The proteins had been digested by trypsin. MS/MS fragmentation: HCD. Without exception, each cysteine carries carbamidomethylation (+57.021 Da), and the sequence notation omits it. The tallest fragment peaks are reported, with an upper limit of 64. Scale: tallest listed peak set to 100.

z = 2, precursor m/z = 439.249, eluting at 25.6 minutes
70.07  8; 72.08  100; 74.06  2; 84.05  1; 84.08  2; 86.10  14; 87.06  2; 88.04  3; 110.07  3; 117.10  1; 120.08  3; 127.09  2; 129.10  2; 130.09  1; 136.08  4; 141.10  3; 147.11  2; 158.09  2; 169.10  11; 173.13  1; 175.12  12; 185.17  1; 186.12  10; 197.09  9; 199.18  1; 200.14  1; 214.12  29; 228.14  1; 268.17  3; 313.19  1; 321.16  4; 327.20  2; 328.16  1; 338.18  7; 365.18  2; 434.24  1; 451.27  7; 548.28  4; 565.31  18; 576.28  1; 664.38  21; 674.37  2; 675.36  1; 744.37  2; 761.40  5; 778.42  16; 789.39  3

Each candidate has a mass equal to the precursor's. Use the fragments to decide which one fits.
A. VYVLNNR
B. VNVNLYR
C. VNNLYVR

Pick B, VNVNLYR. b and y ion matches: 2 for A, 8 for B and 5 for C.

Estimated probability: 99%
Peaks accounted for:
72.08,imm V
86.10,imm L/I
87.06,imm N
136.08,imm Y
158.09,y1-NH3
175.12,y1
186.12,a2
197.09,b2-NH3
200.14,int(NL-CO)
214.12,b2
228.14,int(NL)
313.19,b3
321.16,y2-NH3
327.20,int(VNL)
328.16,int(NVN)
338.18,y2
434.24,y3-NH3
451.27,y3
548.28,y4-NH3
565.31,y4
664.38,y5
761.40,y6-NH3
778.42,y6